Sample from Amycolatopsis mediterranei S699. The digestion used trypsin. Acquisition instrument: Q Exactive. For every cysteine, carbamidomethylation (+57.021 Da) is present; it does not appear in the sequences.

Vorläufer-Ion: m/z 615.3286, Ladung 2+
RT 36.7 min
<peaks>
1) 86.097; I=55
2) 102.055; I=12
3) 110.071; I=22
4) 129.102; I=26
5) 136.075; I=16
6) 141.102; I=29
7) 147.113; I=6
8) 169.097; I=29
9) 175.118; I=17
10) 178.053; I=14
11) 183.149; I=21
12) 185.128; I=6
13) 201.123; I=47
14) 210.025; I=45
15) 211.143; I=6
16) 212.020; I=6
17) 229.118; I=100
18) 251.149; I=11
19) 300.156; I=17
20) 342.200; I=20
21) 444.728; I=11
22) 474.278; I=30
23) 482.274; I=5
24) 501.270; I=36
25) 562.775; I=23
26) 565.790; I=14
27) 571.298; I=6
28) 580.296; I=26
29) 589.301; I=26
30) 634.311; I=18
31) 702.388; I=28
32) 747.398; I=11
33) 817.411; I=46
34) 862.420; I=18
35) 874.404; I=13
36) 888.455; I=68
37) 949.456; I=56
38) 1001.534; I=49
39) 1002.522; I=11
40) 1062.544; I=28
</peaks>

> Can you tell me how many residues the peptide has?
Residues: 11.

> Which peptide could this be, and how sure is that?
VEIADIDNRGK
Confidence: 0.99

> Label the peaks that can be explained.
L/I immonium at 86.097, E immonium at 102.055, y1-H2O+ at 129.102, y1+ at 147.113, int IA at 185.128, a2+ at 201.123, b2+ at 229.118, int IAD at 300.156, b3+ at 342.200, y8++ at 444.728, y4+ at 474.278, y9++ at 501.270, y10++ at 565.790, y5-H2O+ at 571.298, y5+ at 589.301, y6+ at 702.388, y7+ at 817.411, y8+ at 888.455, y9+ at 1001.534
Looks chimeric with: APLSDITNGNTK, charge 2, m/z 615.82; its peaks: b2+ at 169.097, y6+ at 634.311, y7+ at 747.398, y8+ at 862.420, y9+ at 949.456, y10+ at 1062.544